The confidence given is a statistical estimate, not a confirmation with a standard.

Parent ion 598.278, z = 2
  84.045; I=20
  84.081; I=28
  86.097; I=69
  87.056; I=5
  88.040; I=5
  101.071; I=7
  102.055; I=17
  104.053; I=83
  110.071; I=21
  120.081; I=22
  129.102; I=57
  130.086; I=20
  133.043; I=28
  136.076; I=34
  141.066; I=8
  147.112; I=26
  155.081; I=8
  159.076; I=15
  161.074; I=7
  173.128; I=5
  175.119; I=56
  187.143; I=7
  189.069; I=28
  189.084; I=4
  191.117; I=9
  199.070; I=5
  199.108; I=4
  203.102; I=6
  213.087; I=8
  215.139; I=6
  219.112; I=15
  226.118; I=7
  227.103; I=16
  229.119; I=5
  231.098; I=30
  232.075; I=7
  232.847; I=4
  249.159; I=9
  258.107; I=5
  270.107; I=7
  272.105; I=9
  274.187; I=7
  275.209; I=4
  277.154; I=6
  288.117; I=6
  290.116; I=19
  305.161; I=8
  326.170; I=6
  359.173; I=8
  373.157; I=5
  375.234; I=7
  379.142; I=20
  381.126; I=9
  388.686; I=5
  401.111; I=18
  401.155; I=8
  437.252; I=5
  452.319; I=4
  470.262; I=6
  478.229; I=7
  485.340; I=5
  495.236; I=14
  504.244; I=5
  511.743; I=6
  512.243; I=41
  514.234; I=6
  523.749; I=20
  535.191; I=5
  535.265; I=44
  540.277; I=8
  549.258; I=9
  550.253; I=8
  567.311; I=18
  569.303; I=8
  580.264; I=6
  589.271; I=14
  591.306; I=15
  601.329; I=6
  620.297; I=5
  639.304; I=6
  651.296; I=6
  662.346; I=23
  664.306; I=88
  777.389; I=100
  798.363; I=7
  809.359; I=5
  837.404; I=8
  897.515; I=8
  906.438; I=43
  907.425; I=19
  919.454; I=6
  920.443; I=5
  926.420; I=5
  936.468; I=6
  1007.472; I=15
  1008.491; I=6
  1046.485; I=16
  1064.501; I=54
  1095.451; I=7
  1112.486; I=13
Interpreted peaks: 175.119: y1 | 274.187: y2 | 375.234: y3 | 535.265: y4 | 664.306: y5 | 777.389: y6 | 906.438: y7 | 1007.472: y8 | 504.244: y8++ | 1064.501: y9 | 189.069: b2 | 290.116: b3 | 495.236: y8-H2O++ | 1046.485: y9-H2O | 523.749: y9-H2O++ | 272.105: b3-H2O | 514.234: b5-H2O | 161.074: a2 | 589.271: p-H2O++ | 141.066: internal GT-H2O | 159.076: internal GT | 203.102: internal TE-CO | 213.087: internal TE-H2O | 231.098: internal TE | 270.107: internal GTE-H2O | 288.117: internal GTE | 84.045: E-H2O immonium | 86.097: L/I immonium | 102.055: E immonium | 104.053: M immonium | 133.043: C(cam) immonium
Proposed sequence: MGTELEC[Carbamidomethyl]TVR 0.99
Calculated mass: 1194.5373 Da
Intensity explained: 54%
Bond coverage: 9 of 9
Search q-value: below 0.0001
Protein match: S1 motif domain-containing protein (NEZAVI_LOCUS6301, A0A9P0H655)
Protein positions: 795-804
Neutral mass: 1194.541 Da

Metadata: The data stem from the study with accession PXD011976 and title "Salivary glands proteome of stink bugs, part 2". Species: Nezara viridula. Salivary gland proteomes of two phytophagous stink bugs, the invasive brown marmorated stink bug and the native southern green stink bug, were characterised by LC-MS/MS to compare salivary protein functions relevant to plant-insect interactions. This part of the dataset holds the southern green stink bug sample. Protein cleavage by trypsin. Data were collected on Q Exactive Plus.